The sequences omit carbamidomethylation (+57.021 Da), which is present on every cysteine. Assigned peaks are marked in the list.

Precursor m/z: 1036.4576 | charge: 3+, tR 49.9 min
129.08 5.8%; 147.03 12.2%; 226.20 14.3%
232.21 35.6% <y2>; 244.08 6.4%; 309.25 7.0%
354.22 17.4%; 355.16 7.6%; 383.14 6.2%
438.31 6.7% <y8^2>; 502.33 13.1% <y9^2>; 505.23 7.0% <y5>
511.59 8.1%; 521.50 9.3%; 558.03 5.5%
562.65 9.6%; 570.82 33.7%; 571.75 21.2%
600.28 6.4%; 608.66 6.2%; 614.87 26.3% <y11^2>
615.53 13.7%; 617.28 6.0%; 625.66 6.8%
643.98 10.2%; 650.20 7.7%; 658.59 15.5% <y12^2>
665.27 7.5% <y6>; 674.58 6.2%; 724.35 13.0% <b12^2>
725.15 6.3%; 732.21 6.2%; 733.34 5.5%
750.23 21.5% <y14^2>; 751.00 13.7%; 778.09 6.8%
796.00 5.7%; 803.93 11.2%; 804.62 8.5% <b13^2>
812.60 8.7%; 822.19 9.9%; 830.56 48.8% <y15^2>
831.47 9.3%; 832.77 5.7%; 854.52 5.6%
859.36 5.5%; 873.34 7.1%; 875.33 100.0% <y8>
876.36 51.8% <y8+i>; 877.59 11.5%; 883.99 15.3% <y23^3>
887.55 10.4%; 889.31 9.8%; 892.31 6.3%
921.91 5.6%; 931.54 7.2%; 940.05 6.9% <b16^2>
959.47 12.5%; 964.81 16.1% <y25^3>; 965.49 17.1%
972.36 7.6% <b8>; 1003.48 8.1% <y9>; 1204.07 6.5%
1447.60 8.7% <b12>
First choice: VDQDKDRDCSLDCPSSPQKPLCASDGR as its M+1 isotope (90%)
Formula: C122H200N40O49S3 | Calculated monoisotopic mass: 3105.3550 Da | Bond coverage: 12 of 26 | Species: Mus musculus | Measured neutral mass: 3106.351 Da (M+1 peak) | Order not fixed by the main ion series: V1-D2, Q3-D4, K5-D8, C9-D12, P14-S15, P17-Q18, P20-L21, A23-D25, G26-R27

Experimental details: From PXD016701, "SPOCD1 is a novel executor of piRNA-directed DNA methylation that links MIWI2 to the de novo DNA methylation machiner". The sample under study is from Mus musculus. The study asks how the piRNA-guided protein MIWI2 directs de novo DNA methylation of young transposable elements in male foetal germ cells. Anti-HA affinity purifications from foetal testes of mice carrying HA-tagged SPOCD1 were compared with the same purification from wild-type testes to find SPOCD1-associated proteins, with lysates treated with benzonase. Cleavage enzyme: trypsin. These are HCD spectra acquired on Orbitrap Fusion Lumos. Low-resolution MS/MS; allow 0.5 m/z on fragment masses.